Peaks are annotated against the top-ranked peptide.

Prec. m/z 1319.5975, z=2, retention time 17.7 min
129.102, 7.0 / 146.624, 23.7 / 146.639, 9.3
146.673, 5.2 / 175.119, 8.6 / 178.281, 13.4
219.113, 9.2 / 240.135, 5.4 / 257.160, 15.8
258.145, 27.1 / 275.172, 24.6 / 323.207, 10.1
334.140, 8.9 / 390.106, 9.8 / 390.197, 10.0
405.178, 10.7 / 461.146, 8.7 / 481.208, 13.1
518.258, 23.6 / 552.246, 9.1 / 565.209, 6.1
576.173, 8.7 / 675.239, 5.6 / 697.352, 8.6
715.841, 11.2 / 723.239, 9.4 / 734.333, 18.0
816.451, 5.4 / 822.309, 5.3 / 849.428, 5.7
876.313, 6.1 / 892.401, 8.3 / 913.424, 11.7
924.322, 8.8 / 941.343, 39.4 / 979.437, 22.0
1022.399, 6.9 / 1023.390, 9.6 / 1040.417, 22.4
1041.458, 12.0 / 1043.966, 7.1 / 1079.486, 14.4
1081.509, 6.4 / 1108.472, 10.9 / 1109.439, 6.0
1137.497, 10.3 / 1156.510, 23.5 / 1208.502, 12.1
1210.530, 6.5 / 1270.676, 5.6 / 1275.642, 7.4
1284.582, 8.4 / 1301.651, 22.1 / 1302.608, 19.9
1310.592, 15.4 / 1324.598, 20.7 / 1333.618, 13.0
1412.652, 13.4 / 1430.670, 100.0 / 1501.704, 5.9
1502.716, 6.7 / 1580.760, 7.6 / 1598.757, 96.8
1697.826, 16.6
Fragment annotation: 275.17: y(2)+, 390.20: y(3)+, 518.26: y(5)+, 734.33: y(7)+, 892.40: y(9)+, 979.44: y(10)+, 1108.47: y(11)+, 1333.62: y(13)+, 1430.67: y(14)+, 715.84: y(14)++, 1501.70: y(15)+, 1598.76: y(16)+, 1697.83: y(17)+, 849.43: y(17)++, 1043.97: y(20)++, 1079.49: y(21)++, 1210.53: y(23)++, 219.11: b(2)+, 481.21: b(4)+, 552.25: b(5)+, 941.34: b(8)+, 1040.42: b(9)+, 1208.50: b(11)+, 129.10: y(1)-H2O+, 257.16: y(2)-H2O+, 258.15: y(2)-NH3+, 1412.65: y(14)-H2O+, 1580.76: y(16)-H2O+, 924.32: b(8)-NH3+, 1022.40: b(9)-H2O+, 1023.39: b(9)-NH3+, 1310.59: p-H2O++, 323.21: internal PPK, 334.14: internal AFD, 390.11: internal C[Carbamidomethyl]ND, 405.18: internal AFDA, 461.15: internal DAC[Carbamidomethyl]N, 1502.72: y(15)+ 13C
Peptide candidates:
1. FAFDAC[Carbamidomethyl]NDVPAPPKESSASEGADQK | high
PTMs: carbamidomethylation on C6
Precursor mass error: +5.7 ppm
Intensity explained: 71%
Cleavages seen: 15 of 24
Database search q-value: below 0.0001

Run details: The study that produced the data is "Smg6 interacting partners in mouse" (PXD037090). Sampled organism(s): Mus musculus. Recorded for this sample: material: chromatoid body from testis; genotype: control (Smg6 floxed, Ngn3-Cre negative); extract: DDX4 immunoprecipitation (chromatoid body isolation). Peptides were generated by digestion with trypsin. The instrument in this experiment was LTQ Orbitrap Elite; ions were fragmented by HCD.